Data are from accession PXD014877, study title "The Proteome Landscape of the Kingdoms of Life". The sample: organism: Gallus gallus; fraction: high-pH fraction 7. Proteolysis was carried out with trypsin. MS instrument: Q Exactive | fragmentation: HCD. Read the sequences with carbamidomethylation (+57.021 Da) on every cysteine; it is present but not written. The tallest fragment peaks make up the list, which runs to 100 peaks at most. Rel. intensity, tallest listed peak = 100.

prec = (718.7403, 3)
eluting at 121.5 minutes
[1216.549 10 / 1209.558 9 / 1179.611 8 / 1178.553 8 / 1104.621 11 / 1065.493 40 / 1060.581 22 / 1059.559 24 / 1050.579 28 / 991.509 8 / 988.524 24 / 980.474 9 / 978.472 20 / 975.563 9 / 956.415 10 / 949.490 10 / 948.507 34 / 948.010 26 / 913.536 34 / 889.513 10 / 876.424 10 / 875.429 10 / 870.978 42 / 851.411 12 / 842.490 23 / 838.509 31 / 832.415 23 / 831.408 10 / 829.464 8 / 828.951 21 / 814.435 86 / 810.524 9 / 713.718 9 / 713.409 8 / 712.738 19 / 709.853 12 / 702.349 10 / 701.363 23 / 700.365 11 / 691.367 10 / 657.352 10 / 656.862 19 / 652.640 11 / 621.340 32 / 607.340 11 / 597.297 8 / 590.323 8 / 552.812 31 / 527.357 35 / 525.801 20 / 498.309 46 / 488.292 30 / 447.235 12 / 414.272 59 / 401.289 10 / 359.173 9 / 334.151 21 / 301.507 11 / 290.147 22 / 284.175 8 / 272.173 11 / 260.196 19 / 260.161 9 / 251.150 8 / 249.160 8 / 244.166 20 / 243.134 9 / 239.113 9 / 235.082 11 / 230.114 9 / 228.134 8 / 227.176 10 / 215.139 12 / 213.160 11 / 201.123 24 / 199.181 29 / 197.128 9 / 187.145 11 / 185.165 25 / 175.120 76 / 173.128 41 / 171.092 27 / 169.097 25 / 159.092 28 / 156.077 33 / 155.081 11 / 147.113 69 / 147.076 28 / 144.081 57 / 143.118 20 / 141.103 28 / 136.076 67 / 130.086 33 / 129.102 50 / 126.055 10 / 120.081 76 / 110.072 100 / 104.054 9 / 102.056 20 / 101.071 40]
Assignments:
m/z 102.056: immonium E
m/z 110.072: immonium H
m/z 129.102: y(1)-18
m/z 130.086: y(1)-17
m/z 147.113: y(1)
m/z 199.181: a(2)
m/z 227.176: b(2)
m/z 228.134: GIG internal
m/z 260.196: y(2)
m/z 414.272: y(4)
m/z 488.292: b(9)^2+
m/z 498.309: b(4)
m/z 525.801: y(10)^2+
m/z 527.357: y(5)
m/z 552.812: b(10)^2+
m/z 590.323: y(11)^2+
m/z 621.340: b(11)^2+
m/z 656.862: b(12)^2+
m/z 691.367: b(13)-18^2+
m/z 700.365: b(13)^2+
m/z 712.738: precursor-18^3+
m/z 810.524: a(8)
m/z 814.435: b(15)^2+
m/z 828.951: y(16)^2+
m/z 838.509: b(8)
m/z 842.490: y(8)
m/z 870.978: b(16)^2+
m/z 913.536: y(9)
m/z 948.010: b(18)^2+
m/z 948.507: b(18)^2+ M+1
m/z 975.563: b(9)
m/z 1050.579: y(10)
m/z 1104.621: b(10)
Top candidate: IIRN(+0.98)GIGIHEHASIDLPGIK
P(correct): 98%
PTMs: deamidation on N4; Mass error: +1.6 ppm; Intensity explained: 45%; Cleavages seen: 12 of 19; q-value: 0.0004; Precursor neutral mass: 2153.199 Da; Stretches of unproven order: R3-N4, G5-I8, I14-D15, P17-G18